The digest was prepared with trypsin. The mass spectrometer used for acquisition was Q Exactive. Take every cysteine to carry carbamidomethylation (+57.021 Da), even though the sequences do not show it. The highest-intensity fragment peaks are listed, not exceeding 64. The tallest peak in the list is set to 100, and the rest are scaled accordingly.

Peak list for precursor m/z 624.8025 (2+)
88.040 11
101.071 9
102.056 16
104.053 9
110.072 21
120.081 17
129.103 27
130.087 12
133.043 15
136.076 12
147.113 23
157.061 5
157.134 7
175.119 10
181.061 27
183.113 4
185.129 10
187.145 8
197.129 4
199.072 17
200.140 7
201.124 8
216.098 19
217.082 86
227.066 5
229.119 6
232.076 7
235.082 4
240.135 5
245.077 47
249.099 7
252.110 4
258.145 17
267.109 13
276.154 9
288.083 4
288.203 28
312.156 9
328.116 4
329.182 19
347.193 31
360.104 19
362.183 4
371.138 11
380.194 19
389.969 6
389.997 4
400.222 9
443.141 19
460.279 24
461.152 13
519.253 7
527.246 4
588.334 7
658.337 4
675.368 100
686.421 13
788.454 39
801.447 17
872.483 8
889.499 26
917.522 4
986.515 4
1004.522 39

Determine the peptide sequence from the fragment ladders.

For the precursor at m/z 624.8025 in charge state 2+, the neutral mass is 1247.590 Da.

y ladder from the C-terminus, baseline water + proton = 19.018:
y1 147.113: +128.095 = K
y2 276.154: +129.041 = E
y3 347.193: +71.039 = A
y4 460.279: +113.086 = L/I
y5 588.334: +128.055 = Q
y6 675.368: +87.034 = S
y7 788.454: +113.086 = L/I
y8 889.499: +101.045 = T
y9 1004.522: +115.023 = D
The gap from the last y ion to the whole peptide (MH+) is 244.08, which corresponds to a mass that would fit D + E, or M(+15.99) + P

b series from the N-terminal end, starting value H+ (1.007):
b2 245.077: +244.070 = a mass that would fit D + E, or M(+15.99) + P
b3 360.104: +115.027 = D
b4 461.152: +101.048 = T

So far the sequence reads [gap 244.070]DTLSQLAEK, with masses in place of the unread parts. Each L may be isoleucine.

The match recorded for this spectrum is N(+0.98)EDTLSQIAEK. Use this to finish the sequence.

- N(+0.98)E: calculated 244.070, observed 244.070
Total: 1247.588 Da calculated, 1247.590 Da from the precursor.

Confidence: 98%
Peak identities:
675.368 y6+
217.082 a2+
245.077 b2+
788.454 y7+
1004.522 y9+
347.193 y3+
129.103 y1-H2O+
889.499 y8+
460.279 y4+
147.113 y1+
329.182 y3-H2O+
216.098 internal SQ
443.141 b4-H2O+
360.104 b3+
258.145 y2-H2O+
102.056 imm E
461.152 b4+
130.087 y1-NH3+
88.040 a1+
185.129 internal IA
400.222 internal SQIA
276.154 y2+
101.071 imm Q
201.124 internal LS
157.134 internal IA-CO
588.334 y5+
227.066 b2-H2O+
986.515 y9-H2O+
658.337 y6-NH3+
183.113 internal LS-H2O